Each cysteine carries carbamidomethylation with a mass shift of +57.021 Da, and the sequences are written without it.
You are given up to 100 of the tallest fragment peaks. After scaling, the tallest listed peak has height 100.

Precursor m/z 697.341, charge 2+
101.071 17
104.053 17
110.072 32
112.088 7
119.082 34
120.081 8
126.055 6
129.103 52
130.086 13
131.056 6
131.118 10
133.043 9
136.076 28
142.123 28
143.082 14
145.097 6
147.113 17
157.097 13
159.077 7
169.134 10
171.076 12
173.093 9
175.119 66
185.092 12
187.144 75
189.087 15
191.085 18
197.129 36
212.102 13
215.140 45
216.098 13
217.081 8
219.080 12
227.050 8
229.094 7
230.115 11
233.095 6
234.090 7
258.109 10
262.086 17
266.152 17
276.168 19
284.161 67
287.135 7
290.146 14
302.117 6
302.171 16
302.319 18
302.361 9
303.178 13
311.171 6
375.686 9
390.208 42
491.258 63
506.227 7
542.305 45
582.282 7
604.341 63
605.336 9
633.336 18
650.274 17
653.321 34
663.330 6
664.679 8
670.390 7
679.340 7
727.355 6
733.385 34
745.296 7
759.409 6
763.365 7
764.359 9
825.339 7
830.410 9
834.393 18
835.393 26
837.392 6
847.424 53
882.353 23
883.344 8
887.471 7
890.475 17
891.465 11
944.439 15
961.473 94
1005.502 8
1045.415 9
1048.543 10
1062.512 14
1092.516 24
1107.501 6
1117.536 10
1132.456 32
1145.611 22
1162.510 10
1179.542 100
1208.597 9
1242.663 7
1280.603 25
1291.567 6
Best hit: ITSMNNELTSQR
Reliability: 0.99
Modifications: none | Formula: C55H96N18O22S | Share of listed intensity explained: 50% | Backbone bonds with an ion: 11 of 11 | From protein: Uncharacterized protein (QR46_2064, A0A132NV33) | Location: 434-445 | Protein's organism: Giardia duodenalis | Precursor neutral mass: 1392.667 Da
Ion assignments:
* 101.071 = Q immonium
* 104.053 = M immonium
* 112.088 = R-NH3 immonium
* 171.076 = internal TS-H2O
* 175.119 = y1
* 187.144 = a2
* 189.087 = internal TS
* 191.085 = internal SM-CO
* 197.129 = b2-H2O
* 215.140 = b2
* 216.098 = internal SQ
* 219.080 = internal SM
* 229.094 = internal NN
* 284.161 = b3-H2O
* 302.171 = b3
* 303.178 = y2
* 390.208 = y3
* 491.258 = y4
* 604.341 = y5
* 733.385 = y6
* 830.410 = y7-NH3
* 847.424 = y7
* 944.439 = y8-NH3
* 961.473 = y8
* 1092.516 = y9
* 1162.510 = y10-NH3
* 1179.542 = y10
* 1280.603 = y11

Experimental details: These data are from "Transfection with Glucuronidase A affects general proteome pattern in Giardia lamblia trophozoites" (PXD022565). Species of origin: Giardia duodenalis assemblage B. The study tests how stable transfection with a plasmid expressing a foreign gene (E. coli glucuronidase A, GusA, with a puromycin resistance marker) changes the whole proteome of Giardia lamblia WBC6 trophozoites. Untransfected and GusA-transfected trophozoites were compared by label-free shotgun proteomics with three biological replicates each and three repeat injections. Recorded for this sample: strain: WBC6; material: trophozoites; genotype: wild type (untransfected); medium: modified TYI-S-33. Protease: trypsin. Instrument used: Q Exactive HF. Fragmentation used: HCD.